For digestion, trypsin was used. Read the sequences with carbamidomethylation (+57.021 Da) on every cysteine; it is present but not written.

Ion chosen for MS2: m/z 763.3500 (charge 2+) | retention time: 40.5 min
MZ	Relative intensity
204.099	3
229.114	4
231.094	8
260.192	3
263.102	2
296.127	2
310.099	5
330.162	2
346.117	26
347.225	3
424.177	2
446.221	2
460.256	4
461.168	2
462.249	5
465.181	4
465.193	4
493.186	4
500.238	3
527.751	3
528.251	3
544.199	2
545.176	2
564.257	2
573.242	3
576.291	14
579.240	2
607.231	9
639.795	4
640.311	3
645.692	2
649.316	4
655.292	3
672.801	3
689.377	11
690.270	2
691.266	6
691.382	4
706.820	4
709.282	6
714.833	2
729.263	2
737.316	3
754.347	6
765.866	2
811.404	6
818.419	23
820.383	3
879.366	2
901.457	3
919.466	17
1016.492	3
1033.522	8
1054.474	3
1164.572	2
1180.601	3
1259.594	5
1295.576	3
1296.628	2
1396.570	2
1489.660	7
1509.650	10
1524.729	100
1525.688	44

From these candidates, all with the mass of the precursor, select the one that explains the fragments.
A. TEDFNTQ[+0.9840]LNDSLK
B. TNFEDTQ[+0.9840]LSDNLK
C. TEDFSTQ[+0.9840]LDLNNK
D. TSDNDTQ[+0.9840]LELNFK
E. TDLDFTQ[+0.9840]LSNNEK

Answer: A (TEDFNTQ[+0.9840]LNDSLK).

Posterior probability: 99%
Annotated peaks: {"precursor": 1525.688, "b3": 346.117, "y7": 818.419, "y8": 919.466, "y5": 576.291, "y6": 689.377, "b5": 607.231, "y9": 1033.522, "b2": 231.094, "b6-NH3": 691.266, "precursor-H2O++": 754.347, "y4": 462.249, "b4": 493.186, "y11-NH3++": 639.795, "a4": 465.193, "y3": 347.225, "y8-H2O": 901.457, "y9-NH3": 1016.492, "y11": 1295.576, "y10": 1180.601, "y2": 260.192, "b6-H2O": 690.270}